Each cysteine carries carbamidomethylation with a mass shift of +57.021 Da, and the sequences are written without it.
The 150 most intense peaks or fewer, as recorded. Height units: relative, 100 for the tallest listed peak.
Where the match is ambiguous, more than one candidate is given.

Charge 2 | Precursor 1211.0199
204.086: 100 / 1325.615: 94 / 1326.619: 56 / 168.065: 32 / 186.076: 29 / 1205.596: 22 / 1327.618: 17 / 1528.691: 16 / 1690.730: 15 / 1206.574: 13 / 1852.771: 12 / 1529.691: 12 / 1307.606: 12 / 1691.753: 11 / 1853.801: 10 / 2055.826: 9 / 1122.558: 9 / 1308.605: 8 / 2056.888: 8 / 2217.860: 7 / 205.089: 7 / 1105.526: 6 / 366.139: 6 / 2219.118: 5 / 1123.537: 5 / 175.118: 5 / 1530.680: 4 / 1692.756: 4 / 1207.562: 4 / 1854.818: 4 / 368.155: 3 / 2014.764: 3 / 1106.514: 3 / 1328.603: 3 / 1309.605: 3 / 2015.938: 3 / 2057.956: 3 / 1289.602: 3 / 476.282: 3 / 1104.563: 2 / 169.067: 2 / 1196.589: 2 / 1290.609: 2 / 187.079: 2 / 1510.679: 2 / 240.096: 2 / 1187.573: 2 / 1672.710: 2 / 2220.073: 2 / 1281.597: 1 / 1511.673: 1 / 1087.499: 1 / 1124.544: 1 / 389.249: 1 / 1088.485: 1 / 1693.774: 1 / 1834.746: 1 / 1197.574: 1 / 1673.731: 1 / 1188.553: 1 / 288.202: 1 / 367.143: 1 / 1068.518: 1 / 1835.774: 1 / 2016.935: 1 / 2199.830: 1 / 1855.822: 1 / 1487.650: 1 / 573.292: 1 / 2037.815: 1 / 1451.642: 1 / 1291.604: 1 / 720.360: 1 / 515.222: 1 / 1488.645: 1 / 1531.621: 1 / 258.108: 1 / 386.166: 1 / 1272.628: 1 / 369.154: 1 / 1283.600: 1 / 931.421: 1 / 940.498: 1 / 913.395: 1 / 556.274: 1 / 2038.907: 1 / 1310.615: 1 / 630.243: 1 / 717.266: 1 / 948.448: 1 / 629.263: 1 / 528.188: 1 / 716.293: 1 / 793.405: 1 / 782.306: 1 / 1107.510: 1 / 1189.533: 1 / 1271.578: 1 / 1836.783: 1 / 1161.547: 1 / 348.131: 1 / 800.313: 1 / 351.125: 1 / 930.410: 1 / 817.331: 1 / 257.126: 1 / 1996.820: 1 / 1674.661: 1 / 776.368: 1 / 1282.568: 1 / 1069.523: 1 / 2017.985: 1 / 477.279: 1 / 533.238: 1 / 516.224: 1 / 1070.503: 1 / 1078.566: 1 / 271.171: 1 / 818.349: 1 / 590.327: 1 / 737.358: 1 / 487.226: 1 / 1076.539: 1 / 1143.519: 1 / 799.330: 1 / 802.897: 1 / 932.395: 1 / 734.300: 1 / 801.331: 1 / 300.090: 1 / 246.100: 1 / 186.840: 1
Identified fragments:
168.065: ox HexNAc-2H2O
169.067: ox HexNAc-2H2O isotope
175.118: y1
186.076: ox HexNAc-H2O
187.079: ox HexNAc-H2O isotope
204.086: ox HexNAc
205.089: ox HexNAc isotope
240.096: b2-H2O
257.126: internal QQ
288.202: y2
366.139: ox HexHexNAc
367.143: ox HexHexNAc isotope
368.155: b3-H2O
389.249: y3
476.282: y4
1122.558: Y0
1325.615: Y1
1326.619: Y1 isotope
1327.618: Y1 2nd isotope
1528.691: Y2
1529.691: Y2 isotope
Possible peptides:
  EQQFN(HexNAc4Hex3)STIR: probable
Mass error: +1.1 ppm
Bonds covered: 4 of 8
Observed mass: 2420.025 Da

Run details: Taxonomy: Mus musculus. The sample: material: cerebral cortex; genotype: Cre control; sex: male; time: 3 months of age; extract: anti-14-3-3θ immunoprecipitation. enzyme=trypsin. Setup: LTQ Orbitrap Velos, HCD.